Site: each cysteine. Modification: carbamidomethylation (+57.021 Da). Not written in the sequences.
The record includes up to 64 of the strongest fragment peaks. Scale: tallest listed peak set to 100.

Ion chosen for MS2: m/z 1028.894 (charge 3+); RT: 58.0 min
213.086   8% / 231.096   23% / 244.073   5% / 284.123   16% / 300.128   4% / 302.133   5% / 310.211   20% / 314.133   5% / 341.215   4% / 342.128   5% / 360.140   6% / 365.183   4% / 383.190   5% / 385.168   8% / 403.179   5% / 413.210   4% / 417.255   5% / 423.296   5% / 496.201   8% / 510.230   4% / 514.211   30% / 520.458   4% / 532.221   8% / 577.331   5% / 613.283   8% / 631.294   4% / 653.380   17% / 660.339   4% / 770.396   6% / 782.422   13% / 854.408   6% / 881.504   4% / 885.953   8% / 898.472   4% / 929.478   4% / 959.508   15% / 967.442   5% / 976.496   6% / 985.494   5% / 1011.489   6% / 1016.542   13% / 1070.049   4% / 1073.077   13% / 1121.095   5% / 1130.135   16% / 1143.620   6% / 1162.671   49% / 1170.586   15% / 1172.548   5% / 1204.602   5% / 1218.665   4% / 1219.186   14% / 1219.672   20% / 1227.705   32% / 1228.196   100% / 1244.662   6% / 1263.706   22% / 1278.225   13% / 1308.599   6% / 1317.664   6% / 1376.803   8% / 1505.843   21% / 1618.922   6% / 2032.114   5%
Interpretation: ATETEVPVIINGQNIELTPALVEHVNKR [0.99]
Modified residues: none
Chemical formula: C135H226N38O44
Monoisotopic mass: 3083.6615 Da
Share of listed intensity explained: 55%
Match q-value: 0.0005
Protein match: Uncharacterized protein (PTTT1_LOCUS32967, A0A8J9T7B6)
Observed mass: 3083.660 Da
Termini: one end was not made by the enzyme
Residues the ladder does not order: A1-E3, P7-I9, N11-N14, P19-L21, H24-V25, N26-R28
Annotation:
ion	m/z
internal TE-H2O	213.086
internal TE	231.096
b3-H2O	284.123
internal NGQ	300.128
b3	302.133
internal PVI	310.211
internal IIN	341.215
internal ETE-H2O	342.128
internal ETE	360.140
b4-H2O	385.168
b4	403.179
internal INGQ	413.210
y3	417.255
internal PVII	423.296
b5-H2O	514.211
b5	532.221
b6-H2O	613.283
b6	631.294
y5	653.380
y6	782.422
y7	881.504
y18^2	1016.542
y19^2	1073.077
y10	1162.671
y22-NH3^2	1219.186
y22^2	1227.705
y11	1263.706
y12	1376.803
y13	1505.843
y14	1618.922
y18	2032.114

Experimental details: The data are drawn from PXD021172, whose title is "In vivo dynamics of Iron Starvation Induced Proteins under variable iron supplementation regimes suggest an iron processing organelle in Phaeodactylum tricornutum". Sample species: Phaeodactylum tricornutum. Recorded for this sample: material: cells. enzyme=trypsin. These spectra were measured on Q Exactive Plus.